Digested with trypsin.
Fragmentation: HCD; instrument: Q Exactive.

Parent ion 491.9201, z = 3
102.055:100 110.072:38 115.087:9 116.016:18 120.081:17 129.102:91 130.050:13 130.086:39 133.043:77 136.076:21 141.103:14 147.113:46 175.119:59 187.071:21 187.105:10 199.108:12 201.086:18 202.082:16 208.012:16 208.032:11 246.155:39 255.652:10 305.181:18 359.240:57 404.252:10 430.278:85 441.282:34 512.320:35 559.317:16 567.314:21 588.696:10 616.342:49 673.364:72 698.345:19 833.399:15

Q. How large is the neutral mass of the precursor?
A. Neutral mass: 1472.738 Da; formula: (m/z − 1.00728) × 3.

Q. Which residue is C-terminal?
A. Arginine, written R.

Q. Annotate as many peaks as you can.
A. 102.06 -> immonium E, 133.04 -> immonium C(cam), 175.12 -> y1, 187.07 -> GE internal, 201.09 -> AE internal, 246.16 -> y2, 359.24 -> y3, 430.28 -> y4, 441.28 -> b4, 512.32 -> b5, 559.32 -> y5, 616.34 -> y6, 673.36 -> y7, 833.40 -> y8

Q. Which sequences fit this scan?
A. KVNVAEC(+57.02)GGEALAR
Estimated probability: 99%

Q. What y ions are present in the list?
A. y1, y2, y3, y4, y5, y6, y7 and y8.

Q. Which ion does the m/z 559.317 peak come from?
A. Assignment for m/z 559.317: y5, i.e. the last 5 residues (EALAR), charge 1+.

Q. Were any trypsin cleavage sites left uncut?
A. 1 left uncut: after K1.